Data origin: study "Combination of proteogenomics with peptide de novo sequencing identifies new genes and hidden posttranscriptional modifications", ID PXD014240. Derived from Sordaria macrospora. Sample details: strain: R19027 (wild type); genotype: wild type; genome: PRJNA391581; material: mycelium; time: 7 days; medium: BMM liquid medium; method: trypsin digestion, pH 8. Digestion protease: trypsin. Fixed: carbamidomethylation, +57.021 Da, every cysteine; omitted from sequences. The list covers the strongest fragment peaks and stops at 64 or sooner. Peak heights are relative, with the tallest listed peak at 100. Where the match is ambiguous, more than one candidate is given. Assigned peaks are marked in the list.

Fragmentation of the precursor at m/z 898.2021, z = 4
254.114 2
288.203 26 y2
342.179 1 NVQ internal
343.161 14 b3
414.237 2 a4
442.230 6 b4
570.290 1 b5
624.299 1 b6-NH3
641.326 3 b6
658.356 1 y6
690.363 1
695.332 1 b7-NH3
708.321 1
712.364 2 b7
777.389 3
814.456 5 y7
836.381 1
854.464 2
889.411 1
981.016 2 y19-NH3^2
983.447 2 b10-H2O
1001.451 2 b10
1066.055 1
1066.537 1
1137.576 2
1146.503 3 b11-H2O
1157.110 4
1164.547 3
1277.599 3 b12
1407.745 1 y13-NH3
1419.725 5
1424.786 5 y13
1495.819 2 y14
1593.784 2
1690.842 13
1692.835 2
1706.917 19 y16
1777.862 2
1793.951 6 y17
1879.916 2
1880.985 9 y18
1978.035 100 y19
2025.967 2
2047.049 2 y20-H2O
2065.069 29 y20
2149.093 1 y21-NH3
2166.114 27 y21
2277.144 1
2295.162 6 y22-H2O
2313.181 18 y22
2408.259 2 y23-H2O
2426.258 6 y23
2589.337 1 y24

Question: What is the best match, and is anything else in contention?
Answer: DINVQAASDSYIFTSPSSPNAPALTIDRPTGDIR
Chance of being right: 99%
Close rivals: none found

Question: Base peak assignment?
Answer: What appears at m/z 1978.035 is y19, namely the last 19 residues (PSSPNAPALTIDRPTGDIR), charge 1+.

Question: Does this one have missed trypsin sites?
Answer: Missed sites: 0.

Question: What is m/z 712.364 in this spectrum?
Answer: The ion at m/z 712.364 is b7, corresponding to the first 7 residues (DINVQAA), charge 1+.

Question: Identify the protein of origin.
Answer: SAC domain-containing protein (SMACR_01583, A0A8S9A2D9), residues 7 to 40.